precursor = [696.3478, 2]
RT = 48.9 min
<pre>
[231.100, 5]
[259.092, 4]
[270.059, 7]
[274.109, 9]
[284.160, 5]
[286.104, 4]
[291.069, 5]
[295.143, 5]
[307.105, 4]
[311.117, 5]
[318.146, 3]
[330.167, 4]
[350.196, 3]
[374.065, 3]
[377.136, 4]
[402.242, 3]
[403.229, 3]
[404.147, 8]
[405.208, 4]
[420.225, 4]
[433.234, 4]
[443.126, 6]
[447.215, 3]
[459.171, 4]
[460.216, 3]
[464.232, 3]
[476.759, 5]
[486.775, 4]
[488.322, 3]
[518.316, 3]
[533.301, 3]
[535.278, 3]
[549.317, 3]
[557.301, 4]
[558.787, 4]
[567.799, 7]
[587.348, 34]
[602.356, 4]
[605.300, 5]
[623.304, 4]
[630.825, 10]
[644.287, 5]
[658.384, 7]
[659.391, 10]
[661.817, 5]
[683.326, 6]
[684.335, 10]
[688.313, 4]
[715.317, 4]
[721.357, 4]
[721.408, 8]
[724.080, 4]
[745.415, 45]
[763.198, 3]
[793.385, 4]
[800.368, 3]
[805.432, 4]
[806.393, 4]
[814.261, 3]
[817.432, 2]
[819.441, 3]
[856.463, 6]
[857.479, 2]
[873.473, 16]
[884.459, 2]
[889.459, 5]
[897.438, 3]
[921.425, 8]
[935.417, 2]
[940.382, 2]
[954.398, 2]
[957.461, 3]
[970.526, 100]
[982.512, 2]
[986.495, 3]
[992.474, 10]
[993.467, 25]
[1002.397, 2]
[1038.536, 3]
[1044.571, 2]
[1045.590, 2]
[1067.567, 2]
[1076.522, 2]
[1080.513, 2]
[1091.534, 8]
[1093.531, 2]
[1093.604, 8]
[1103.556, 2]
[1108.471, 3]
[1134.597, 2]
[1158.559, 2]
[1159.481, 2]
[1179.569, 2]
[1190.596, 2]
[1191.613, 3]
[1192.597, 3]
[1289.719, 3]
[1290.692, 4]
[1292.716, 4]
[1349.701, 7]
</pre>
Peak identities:
y3: 403.229
y5: 587.348
y6: 658.384
y7: 745.415
y8: 873.473
y9: 970.526
b2: 259.092
y9-H2O++: 476.759
y10-NH3++: 558.787
y11-NH3++: 623.304
b3-H2O: 404.147
Possible identities: {"EEYPQSAAIDLR": "90%"}
Calculated monoisotopic mass: 1390.6729 Da
Bond coverage: 7 of 11
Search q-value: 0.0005
Measured neutral mass: 1390.681 Da
Residues the ladder does not order: A8-I9, D10-R12

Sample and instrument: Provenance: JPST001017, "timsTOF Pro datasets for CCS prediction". The sample under study is from Escherichia coli. Recorded for this sample: run type: fraction series; extract: tryptic digest, SCX StageTip fractionation; fraction: SCX fraction 2. The digest was prepared with trypsin. Mass spectrometer used: timsTOF Pro.